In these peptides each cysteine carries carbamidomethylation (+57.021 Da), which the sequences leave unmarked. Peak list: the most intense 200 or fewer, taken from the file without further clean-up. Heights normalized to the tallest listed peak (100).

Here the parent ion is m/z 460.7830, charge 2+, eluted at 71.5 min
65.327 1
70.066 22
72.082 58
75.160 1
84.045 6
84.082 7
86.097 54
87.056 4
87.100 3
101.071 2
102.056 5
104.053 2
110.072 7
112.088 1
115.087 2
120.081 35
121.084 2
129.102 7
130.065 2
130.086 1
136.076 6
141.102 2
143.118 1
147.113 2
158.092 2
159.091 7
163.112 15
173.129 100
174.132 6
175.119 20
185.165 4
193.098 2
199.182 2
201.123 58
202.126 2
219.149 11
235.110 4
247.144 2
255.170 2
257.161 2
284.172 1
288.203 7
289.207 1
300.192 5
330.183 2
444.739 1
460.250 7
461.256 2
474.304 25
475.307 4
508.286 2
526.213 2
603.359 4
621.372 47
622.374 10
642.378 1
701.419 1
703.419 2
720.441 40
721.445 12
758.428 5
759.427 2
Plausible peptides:
  SLVFSLVR - fairly confident
Theoretical neutral mass: 919.5491 Da
Bond coverage: 4 of 7
Measured neutral mass: 919.551 Da
Residues whose order the peaks leave open: S1-L2, S5-V7
Peak identities: 72.082 imm(V); 86.097 imm(L/I); 87.100 imm(L/I) 13C; 112.088 imm(R-NH3); 120.081 imm(F); 121.084 imm(F) 13C; 158.092 y1-NH3; 173.129 a2; 174.132 a2 13C; 175.119 y1; 201.123 b2; 202.126 b2 13C; 219.149 int(VF-CO); 235.110 int(FS); 247.144 int(VF); 257.161 y2-NH3; 300.192 b3; 474.304 y4; 475.307 y4 13C; 603.359 y5-H2O; 621.372 y5; 622.374 y5 13C; 703.419 y6-NH3; 720.441 y6; 721.445 y6 13C

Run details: Derived from Myxococcus xanthus DK 1622. The sample: strain: DK1622 derivative. The sample was digested using trypsin. The measurements were made on Q Exactive.